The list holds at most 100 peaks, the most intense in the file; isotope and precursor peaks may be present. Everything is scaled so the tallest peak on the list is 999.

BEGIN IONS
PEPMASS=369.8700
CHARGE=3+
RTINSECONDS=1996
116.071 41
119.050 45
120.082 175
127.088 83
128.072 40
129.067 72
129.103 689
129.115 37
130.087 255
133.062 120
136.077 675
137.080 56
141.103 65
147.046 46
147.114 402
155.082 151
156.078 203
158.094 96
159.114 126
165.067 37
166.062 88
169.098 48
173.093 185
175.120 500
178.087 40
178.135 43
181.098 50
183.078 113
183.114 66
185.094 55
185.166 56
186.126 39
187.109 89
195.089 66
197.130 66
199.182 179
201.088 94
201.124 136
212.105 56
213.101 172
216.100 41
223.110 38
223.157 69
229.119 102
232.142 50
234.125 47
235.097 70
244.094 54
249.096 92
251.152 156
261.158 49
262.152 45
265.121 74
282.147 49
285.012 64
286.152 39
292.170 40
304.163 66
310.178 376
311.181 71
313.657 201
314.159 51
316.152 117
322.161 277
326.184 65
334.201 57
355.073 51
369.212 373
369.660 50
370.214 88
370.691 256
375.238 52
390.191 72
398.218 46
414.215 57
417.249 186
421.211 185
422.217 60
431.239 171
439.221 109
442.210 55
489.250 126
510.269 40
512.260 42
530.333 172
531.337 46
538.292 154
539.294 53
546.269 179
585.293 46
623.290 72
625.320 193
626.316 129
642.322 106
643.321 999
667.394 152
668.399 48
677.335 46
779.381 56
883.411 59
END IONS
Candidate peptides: {"PNTQHLIER": 0.90}
Molecular formula: C47H78N16O15 | Mass error: +4.4 ppm | Bonds covered: 6 of 8 | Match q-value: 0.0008 | Protein's organism: Bombyx mori
Assigned peaks: {"175.12": "y1", "417.25": "y3", "530.33": "y4", "667.39": "y5", "158.09": "y1-17", "304.16": "y2", "334.20": "y5^2+", "212.11": "b2", "668.40": "y5 13C", "531.34": "y4 13C", "286.15": "y2-18", "129.12": "immonium R"}

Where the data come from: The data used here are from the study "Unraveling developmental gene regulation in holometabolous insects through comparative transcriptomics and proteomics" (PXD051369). The sample originates from Bombyx mori. Sample details: material: whole animal; time: egg, freshly laid (white); stage: egg. Cleaved with trypsin. Fragmentation: HCD; instrument: Orbitrap Exploris 480.